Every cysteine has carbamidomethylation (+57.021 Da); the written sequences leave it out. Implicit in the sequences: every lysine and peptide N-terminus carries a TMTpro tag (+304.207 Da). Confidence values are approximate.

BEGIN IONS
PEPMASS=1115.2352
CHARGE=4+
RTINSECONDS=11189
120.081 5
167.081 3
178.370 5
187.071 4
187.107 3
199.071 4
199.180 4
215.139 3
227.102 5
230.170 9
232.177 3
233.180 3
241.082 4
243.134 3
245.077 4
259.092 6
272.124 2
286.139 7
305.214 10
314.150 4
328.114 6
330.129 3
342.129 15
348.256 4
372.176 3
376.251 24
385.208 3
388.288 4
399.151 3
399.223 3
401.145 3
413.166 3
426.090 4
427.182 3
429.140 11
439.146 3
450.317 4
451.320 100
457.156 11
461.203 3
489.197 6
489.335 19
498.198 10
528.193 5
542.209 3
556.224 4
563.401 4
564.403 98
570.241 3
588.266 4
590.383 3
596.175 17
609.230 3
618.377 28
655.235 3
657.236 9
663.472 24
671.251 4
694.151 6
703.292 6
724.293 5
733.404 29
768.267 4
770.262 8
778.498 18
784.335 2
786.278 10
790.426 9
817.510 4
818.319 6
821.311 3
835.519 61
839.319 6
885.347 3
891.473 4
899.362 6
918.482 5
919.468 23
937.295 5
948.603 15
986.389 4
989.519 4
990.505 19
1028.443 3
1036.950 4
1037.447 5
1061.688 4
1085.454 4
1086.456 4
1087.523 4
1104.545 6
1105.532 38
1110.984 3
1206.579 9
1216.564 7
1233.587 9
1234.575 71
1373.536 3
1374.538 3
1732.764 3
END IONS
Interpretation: ALENGEADEPS[Phospho]FS[Phospho]DPEDFVDDVS[Phospho]EEELLGDVLK 0.80
Neutral mass: 4456.912 Da
Peaks accounted for:
| m/z | ion |
|---|---|
| 451.320 | y1 +K |
| 564.403 | y2 +L |
| 663.472 | y3 +V |
| 778.498 | y4 +D |
| 835.519 | y5 +G |
| 948.603 | y6 +L |
| 1061.688 | y7 +L |
| 376.251 | b1 +A |
| 489.335 | b2 +L |
| 618.377 | b3 +E |
| 918.482 | b6 +NGE |
| 989.519 | b7 +A |
| 1104.545 | b8 +D |
| 1233.587 | b9 +E |
| 817.510 | y5-H2O |
| 1087.523 | b8-NH3 |
| 1216.564 | b9-NH3 |
| 348.256 | a1 |
| 590.383 | a3 |
| 1110.984 | precursor-NH3(4+) |
| 187.071 | int. GE |
| 215.139 | int. LE-CO |
| 227.102 | int. EP |
| 241.082 | int. EE-H2O |
| 243.134 | int. LE |
| 245.077 | int. DE |
| 259.092 | int. EE |
| 272.124 | int. GDV |
| 286.139 | int. LGD |
| 330.129 | int. VDD |
| 342.129 | int. DEP |
| 372.176 | int. EEL |
| 385.208 | int. LGDV |
| 399.223 | int. LLGD |
| 413.166 | int. ADEP |
| 426.090 | int. S[Phospho]EE |
| 457.156 | int. DPED |
| 489.197 | int. PEDF |
| 588.266 | int. PEDFV |
| 694.151 | int. PS[Phospho]FS[Phospho]D |
| 703.292 | int. PEDFVD |
| 120.081 | F immonium |
| 305.214 | whole tag |

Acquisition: Sampled organism(s): Mus musculus. Recorded for this sample: material: pancreas tissue; extract: phosphopeptide enrichment (Fe-NTA). The peptides result from digestion with trypsin. Instrument: Orbitrap Fusion Lumos, HCD.